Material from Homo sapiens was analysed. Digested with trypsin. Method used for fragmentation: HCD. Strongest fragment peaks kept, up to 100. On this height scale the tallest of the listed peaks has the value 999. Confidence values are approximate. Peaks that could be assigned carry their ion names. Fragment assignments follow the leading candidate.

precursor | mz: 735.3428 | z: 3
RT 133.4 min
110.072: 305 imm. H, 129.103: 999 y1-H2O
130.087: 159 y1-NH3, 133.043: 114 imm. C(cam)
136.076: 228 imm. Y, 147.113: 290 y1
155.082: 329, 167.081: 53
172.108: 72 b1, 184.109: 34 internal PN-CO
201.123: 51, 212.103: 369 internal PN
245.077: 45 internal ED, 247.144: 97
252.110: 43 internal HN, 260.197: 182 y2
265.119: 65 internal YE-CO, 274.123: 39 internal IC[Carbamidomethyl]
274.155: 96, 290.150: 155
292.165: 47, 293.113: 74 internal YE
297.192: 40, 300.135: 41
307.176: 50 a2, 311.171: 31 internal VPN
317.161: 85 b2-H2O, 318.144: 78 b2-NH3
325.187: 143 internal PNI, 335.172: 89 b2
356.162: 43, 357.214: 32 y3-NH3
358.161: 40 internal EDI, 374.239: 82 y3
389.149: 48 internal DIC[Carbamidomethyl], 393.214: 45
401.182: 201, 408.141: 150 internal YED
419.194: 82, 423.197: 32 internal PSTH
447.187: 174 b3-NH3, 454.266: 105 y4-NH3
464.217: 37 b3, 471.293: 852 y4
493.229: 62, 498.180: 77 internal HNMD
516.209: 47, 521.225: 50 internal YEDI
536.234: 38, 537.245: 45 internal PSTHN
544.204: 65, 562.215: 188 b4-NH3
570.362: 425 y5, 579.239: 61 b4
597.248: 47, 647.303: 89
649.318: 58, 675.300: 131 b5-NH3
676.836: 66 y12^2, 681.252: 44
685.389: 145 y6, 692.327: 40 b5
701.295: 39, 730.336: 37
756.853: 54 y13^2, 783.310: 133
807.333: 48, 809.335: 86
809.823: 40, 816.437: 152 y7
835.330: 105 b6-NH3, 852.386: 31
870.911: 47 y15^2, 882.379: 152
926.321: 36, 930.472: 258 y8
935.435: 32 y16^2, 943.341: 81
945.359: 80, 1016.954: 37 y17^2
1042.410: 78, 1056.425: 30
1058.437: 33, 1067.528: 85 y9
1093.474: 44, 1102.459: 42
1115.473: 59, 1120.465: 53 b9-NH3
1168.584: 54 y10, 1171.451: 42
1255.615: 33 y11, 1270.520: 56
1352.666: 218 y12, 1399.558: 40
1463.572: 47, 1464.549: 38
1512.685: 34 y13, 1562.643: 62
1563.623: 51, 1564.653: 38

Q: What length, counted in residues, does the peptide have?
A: Peptide length = 18 residues.

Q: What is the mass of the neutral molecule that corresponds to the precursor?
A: From (m/z − 1.00728) × 3 we get 2203.007 Da.

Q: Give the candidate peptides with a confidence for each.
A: [Carbamyl]-KYEDIC[Carbamidomethyl]PSTHNMDVPNIK
Probability correct: 0.99
Other contenders: nothing close

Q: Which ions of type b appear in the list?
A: b1, b2, b3, b4 and b5.

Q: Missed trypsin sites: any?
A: Number missed: 1, directly after K1.